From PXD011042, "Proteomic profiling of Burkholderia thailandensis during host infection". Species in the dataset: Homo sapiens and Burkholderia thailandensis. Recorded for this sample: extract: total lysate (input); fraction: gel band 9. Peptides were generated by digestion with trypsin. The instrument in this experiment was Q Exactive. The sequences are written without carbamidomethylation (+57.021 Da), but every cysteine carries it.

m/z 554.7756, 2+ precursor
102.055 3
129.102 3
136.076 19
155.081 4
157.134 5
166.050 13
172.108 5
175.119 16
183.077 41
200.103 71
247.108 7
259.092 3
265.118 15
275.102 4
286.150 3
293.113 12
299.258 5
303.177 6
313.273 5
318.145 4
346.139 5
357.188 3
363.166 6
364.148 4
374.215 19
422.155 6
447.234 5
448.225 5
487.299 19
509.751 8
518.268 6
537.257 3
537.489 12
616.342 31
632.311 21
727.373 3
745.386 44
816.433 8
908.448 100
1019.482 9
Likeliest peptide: EYAINASNAR, 95%
Formula: C46H73N15O17 | Calculated mass: 1107.5309 Da | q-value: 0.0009 | Protein: Fructose-1,6-bisphosphatase class 1 (fbp, Q2SY57) | Organism: Burkholderia thailandensis
Peak identities: a1 at 102.055; imm Y at 136.076; y1 at 175.119; a2 at 265.118; b2-H2O at 275.102; b2 at 293.113; b3-H2O at 346.139; b3 at 364.148; y4 at 447.234; y5 at 518.268; y6 at 632.311; y8 at 816.433
Likely interfering peptide: AQYEEIAQR [z=2] - b2 at 200.103; y2 at 303.177; b3 at 363.166; y3 at 374.215; y4 at 487.299; y5 at 616.342; y6 at 745.386; y7 at 908.448